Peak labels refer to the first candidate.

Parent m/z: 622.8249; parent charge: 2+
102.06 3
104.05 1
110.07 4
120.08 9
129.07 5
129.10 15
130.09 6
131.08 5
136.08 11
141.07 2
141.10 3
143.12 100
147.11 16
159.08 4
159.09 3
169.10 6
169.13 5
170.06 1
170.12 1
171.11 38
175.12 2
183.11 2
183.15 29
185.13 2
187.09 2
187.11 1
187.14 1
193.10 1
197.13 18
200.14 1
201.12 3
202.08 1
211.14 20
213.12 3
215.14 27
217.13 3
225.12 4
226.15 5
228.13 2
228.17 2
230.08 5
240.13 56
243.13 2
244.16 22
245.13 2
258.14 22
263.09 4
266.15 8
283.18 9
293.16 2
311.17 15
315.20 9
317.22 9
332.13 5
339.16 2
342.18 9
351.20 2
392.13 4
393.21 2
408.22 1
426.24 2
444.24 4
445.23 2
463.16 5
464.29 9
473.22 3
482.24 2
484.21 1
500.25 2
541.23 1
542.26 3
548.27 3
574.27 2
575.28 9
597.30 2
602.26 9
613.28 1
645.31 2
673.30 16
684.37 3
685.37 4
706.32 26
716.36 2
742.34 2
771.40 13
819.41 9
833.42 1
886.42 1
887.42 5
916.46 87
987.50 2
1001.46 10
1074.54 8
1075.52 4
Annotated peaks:
a(2) 143.12
y(8) 916.46
b(3)-18 240.13
b(2) 171.11
internal PI-28 183.15
y(6) 706.32
b(3) 258.14
y(2) 244.16
internal PI 211.14
y(1) 147.11
internal PIMMEA 673.30
b(4)-18 311.17
y(1)-18 129.10
y(7) 819.41
y(5) 575.28
internal PIM 342.18
internal PIMME 602.26
y(3) 315.20
y(10) 1074.54
y(1)-17 130.09
internal AP 169.10
internal SA-28 131.08
internal MEA 332.13
internal MMEA 463.16
y(2)-18 226.15
y(4) 444.24
internal MME 392.13
internal MM 263.09
internal SA 159.08
internal AP-28 141.10
imm(E) 102.06
internal IS 201.12
internal PIMM 473.22
internal IS-18 183.11
b(5) 426.24
internal SA-18 141.07
y(9) 987.50
b(5)-18 408.22
imm(M) 104.05
Peptide call: GISAPIMMEAPK, 99%
Elemental formula: C54H93N13O16S2
Precursor error: +3.8 ppm
Bonds covered: 10 of 11
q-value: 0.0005
From protein: Mitochondrial 2-oxodicarboxylate carrier (DASC09_023970, A0AAV5QKD2)
Residues: 74-85
Order taken from the database: G1-I2

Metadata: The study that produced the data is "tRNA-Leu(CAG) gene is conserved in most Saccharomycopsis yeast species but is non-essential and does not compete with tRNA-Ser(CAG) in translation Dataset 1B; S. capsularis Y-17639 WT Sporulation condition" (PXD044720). Biological source: Saccharomycopsis capsularis. The study asks whether the conserved tRNA-Leu(CAG) gene in Saccharomycopsis yeasts contributes to translation of CUG codons as leucine, particularly in sporulation genes. This dataset holds proteomic peak lists from wild-type S. capsularis grown under sporulation conditions, used to detect the amino acid at CUG codon sites. Conditions of this sample: strain: Y-17639; genotype: wild type; material: cells; medium: YM agar; time: 24 days; condition: sporulation. The digestion used trypsin. Note that the instrument was Q Exactive. The software merged each recognised isotope cluster into one peak at charge 1.